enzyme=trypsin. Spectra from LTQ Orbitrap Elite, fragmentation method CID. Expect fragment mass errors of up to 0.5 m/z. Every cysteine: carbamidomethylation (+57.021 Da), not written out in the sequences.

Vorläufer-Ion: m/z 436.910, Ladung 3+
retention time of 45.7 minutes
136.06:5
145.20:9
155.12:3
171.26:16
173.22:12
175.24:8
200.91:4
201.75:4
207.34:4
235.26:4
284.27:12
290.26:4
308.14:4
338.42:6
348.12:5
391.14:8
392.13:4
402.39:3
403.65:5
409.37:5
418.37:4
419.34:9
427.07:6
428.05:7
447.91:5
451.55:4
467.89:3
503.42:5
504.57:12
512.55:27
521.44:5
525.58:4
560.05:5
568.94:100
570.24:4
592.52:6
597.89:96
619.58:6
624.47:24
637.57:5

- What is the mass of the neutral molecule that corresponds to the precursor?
  1307.708 Da, found by subtracting 1.00728 from the m/z and multiplying the difference by 3.

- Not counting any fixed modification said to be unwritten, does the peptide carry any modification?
  The answer is no.

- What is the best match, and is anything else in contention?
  {"ATEILSDKIYR": "99%"}

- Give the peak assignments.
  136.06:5 Y immonium
145.20:9 a2+
155.12:3 ?
171.26:16 ?
173.22:12 b2+
175.24:8 y1+
200.91:4 ?
201.75:4 ?
207.34:4 ?
235.26:4 ?
284.27:12 b3-H2O+
290.26:4 ?
308.14:4 ?
338.42:6 y2+
348.12:5 ?
391.14:8 y6++
392.13:4 ?
402.39:3 ?
403.65:5 ?
409.37:5 ?
418.37:4 ?
419.34:9 ?
427.07:6 ?
428.05:7 ?
447.91:5 y7++
451.55:4 ?
467.89:3 ?
503.42:5 ?
504.57:12 y8++
512.55:27 ?
521.44:5 ?
525.58:4 ?
560.05:5 ?
568.94:100 y9++
570.24:4 ?
592.52:6 ?
597.89:96 ?
619.58:6 y10++
624.47:24 ?
637.57:5 ?